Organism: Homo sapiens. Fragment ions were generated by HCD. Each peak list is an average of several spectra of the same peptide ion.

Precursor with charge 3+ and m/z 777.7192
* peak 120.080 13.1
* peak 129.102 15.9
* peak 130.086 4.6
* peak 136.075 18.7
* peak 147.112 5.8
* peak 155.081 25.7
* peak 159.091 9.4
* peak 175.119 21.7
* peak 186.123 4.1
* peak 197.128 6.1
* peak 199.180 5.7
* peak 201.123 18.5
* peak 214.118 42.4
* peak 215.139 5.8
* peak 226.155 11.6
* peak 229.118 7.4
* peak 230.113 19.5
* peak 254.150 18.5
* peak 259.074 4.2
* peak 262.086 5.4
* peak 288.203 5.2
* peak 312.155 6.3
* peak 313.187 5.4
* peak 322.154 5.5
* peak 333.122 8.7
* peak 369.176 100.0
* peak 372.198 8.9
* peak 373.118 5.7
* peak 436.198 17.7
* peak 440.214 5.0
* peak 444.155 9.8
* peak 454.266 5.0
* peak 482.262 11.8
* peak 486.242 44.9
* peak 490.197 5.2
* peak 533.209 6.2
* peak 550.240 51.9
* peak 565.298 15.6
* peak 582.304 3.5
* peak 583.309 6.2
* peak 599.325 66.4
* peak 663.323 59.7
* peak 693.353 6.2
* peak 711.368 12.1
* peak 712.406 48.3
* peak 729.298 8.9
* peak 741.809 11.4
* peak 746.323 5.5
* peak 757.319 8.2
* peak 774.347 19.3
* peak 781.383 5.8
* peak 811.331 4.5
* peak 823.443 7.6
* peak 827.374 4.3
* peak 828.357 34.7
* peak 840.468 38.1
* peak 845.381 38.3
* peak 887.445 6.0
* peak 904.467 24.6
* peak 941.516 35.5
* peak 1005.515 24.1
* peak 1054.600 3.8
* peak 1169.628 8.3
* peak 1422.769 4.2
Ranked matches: {"VNVEM(ox)NAAPGVDLTQLLNNM(ox)R": 0.99}
Mods: oxidation on M5 and oxidation on M20; Monoisotopic mass: 2330.1359 Da; Intensity explained: 73%; Protein: Keratin, type I cytoskeletal 10 (KRT10, P13645)
Fragment matches: y1 = 175.119, a2 = 186.123, b2 = 214.118, internal PGV = 254.150, b3 = 313.187, y2 = 322.154, internal M(ox)NA = 333.122, internal PGVD = 369.176, y3-64 = 372.198, y3 = 436.198, internal PGVDL = 482.262, y4-64 = 486.242, internal NVEM(ox) = 490.197, y4-17 = 533.209, y4 = 550.240, internal PGVDLT = 583.309, y5-64 = 599.325, y5 = 663.323, y6-64 = 712.406, b7-17 = 757.319, b7 = 774.347, b8-64 = 781.383, b8-18 = 827.374, b8-17 = 828.357, y7-64 = 840.468, b8 = 845.381, y7-17 = 887.445, y7 = 904.467, y8-64 = 941.516, y8 = 1005.515, y9-64 = 1054.600, y10-64 = 1169.628, y13-64 = 1422.769